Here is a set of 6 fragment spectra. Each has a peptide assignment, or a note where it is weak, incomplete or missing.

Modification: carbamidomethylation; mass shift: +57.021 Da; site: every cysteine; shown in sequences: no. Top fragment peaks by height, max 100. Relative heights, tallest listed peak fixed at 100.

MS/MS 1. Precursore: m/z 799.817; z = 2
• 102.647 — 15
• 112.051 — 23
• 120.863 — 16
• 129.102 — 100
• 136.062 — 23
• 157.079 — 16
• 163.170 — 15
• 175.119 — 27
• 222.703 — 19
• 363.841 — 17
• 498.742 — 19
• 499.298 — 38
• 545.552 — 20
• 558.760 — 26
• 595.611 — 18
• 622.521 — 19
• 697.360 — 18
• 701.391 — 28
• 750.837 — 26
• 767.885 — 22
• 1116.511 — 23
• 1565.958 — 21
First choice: unassigned

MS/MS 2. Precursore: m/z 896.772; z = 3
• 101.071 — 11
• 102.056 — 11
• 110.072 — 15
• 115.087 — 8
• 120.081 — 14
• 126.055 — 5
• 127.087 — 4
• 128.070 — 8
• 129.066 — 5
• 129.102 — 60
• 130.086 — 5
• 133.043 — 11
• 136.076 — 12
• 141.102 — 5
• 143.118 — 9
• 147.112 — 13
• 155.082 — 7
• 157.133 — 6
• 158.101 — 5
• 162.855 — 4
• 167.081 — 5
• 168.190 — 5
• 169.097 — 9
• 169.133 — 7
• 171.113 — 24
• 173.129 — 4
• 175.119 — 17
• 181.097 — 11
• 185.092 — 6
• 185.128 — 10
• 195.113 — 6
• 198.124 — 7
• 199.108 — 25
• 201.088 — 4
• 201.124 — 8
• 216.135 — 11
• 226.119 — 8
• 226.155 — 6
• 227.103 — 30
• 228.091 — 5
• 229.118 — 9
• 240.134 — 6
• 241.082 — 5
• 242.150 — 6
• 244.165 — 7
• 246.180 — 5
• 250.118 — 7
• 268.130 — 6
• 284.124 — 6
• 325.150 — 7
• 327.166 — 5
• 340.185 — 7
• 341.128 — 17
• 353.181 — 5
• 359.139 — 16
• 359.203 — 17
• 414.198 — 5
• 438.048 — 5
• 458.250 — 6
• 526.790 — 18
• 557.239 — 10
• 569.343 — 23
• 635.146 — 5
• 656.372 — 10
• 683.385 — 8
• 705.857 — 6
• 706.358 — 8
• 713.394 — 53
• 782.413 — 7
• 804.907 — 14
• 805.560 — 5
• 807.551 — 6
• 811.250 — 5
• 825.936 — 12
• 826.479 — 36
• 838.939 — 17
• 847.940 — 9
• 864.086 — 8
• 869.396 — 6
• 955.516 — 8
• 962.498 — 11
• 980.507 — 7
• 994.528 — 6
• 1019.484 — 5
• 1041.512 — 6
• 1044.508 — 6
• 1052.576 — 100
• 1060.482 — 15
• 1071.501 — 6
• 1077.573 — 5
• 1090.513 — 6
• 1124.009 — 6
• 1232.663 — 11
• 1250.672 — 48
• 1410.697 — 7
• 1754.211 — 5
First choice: unknown

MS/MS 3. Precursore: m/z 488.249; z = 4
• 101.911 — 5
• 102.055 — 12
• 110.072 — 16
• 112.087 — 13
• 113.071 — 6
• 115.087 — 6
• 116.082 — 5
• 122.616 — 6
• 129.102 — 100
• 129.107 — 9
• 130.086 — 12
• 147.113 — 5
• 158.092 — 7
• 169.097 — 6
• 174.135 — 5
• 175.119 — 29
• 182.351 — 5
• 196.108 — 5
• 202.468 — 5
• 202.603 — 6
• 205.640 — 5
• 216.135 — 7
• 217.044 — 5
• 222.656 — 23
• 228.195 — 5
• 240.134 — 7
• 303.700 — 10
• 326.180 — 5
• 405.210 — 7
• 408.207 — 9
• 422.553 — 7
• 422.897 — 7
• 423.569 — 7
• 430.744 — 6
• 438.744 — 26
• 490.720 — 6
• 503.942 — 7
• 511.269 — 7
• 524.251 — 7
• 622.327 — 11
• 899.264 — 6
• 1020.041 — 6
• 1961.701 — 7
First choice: unassigned

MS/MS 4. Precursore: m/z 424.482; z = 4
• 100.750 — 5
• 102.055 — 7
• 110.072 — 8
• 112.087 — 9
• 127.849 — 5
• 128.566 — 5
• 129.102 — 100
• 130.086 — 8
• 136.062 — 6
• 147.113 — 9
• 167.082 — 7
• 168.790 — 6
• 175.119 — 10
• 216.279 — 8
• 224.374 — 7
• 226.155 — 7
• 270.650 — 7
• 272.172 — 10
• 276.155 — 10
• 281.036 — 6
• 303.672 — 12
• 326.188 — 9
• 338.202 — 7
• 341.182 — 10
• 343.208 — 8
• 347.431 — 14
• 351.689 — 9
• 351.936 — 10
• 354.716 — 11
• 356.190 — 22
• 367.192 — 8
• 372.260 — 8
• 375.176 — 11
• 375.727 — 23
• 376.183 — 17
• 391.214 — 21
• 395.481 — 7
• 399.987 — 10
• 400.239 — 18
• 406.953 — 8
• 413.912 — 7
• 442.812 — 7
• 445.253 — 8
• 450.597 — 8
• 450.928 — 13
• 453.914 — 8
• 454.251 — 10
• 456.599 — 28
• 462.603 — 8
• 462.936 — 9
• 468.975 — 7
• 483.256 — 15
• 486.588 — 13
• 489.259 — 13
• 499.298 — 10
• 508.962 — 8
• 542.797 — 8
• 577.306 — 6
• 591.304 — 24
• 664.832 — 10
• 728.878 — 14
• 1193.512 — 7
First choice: no peptide assigned

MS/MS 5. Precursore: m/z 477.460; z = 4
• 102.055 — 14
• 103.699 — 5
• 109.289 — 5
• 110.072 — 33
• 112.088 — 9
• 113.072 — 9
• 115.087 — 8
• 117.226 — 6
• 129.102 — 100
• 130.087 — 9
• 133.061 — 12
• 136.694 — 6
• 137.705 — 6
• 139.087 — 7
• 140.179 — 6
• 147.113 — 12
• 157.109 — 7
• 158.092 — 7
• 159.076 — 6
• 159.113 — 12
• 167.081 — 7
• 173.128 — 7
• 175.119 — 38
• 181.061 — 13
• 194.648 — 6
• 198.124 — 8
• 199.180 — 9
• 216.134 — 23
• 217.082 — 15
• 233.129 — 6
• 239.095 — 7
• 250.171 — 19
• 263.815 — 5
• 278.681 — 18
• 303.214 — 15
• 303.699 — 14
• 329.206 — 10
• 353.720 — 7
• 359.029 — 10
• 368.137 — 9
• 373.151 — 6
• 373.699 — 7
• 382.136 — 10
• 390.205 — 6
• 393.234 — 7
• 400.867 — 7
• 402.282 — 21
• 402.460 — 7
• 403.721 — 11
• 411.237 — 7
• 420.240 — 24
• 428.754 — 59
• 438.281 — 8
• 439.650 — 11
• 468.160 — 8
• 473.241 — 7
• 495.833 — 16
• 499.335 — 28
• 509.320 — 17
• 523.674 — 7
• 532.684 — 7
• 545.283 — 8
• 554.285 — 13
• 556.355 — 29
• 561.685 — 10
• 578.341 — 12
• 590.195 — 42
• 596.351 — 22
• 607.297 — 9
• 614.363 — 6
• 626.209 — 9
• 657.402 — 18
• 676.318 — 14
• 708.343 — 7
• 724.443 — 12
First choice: no reliable match

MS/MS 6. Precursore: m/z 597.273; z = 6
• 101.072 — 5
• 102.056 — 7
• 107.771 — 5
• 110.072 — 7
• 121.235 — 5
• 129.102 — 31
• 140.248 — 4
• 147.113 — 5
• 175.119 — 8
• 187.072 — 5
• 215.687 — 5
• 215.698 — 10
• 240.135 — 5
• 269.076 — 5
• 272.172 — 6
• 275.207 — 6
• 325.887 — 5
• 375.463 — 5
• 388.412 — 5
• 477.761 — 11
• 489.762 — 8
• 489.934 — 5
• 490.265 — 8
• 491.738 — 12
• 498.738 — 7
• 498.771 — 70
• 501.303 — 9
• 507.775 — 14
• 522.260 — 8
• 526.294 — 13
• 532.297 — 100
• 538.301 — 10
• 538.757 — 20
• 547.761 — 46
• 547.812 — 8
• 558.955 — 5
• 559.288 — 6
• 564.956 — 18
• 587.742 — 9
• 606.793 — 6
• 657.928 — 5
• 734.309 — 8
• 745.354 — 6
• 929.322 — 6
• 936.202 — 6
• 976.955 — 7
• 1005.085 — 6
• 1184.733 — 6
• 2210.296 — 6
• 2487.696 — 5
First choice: no peptide assigned

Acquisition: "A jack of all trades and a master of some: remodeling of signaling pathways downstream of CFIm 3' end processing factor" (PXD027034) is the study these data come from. This one is from Homo sapiens. Analysis was carried out on Q Exactive HF.